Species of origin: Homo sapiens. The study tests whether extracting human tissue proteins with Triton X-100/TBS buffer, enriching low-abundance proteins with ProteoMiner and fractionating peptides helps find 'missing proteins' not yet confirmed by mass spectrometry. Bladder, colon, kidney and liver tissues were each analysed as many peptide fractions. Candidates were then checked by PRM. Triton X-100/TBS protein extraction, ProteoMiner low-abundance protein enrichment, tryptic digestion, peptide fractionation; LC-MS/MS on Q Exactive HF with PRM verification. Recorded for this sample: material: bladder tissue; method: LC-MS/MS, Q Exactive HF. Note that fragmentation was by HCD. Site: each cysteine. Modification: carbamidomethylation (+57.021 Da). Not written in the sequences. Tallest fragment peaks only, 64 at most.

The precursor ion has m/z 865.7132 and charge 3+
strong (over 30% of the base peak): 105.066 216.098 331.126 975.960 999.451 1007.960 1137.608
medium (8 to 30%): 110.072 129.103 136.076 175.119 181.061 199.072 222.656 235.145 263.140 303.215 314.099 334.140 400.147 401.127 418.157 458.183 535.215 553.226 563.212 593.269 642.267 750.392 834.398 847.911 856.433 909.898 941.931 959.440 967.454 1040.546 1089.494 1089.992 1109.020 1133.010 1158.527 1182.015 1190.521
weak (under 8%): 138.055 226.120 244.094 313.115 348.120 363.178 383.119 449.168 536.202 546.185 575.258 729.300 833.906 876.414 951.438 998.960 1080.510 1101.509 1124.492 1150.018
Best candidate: SQDSYPVSPRPFSSPSM[Oxidation]SPSHGMN
Match probability: 90%
Modifications: oxidation on M17 | Molecular formula: C109H163N31O39S2 | Monoisotopic mass: 2594.1166 Da | Explained intensity: 57% | Bonds covered: 9 of 23 | Organism: Homo sapiens | Measured neutral mass: 2594.118 Da | Order taken from the database: S1-Q2, S8-M17, P19-S20, H21-N24
Ions assigned:
458.183: y4
642.267: y6 +PS
729.300: y7 +S
909.898: y17 2+
959.440: y18 2+ +V
1007.960: y19 2+ +P
1089.494: y20 2+ +Y
1133.010: y21 2+ +S
1190.521: y22 2+ +D
216.098: b2 +SQ
331.126: b3 +D
418.157: b4 +S
975.960: y19-CH4SO 2+
998.960: y19-H2O 2+
999.451: y19-NH3 2+
1124.492: y21-NH3 2+
1158.527: y22-CH4SO 2+
1182.015: y22-NH3 2+
199.072: b2-NH3
313.115: b3-H2O
314.099: b3-NH3
400.147: b4-H2O
401.127: b4-NH3
563.212: b5-H2O
244.094: internal-QD
110.072: Imm-H
136.076: Imm-Y
1089.992: y20 2+ isotope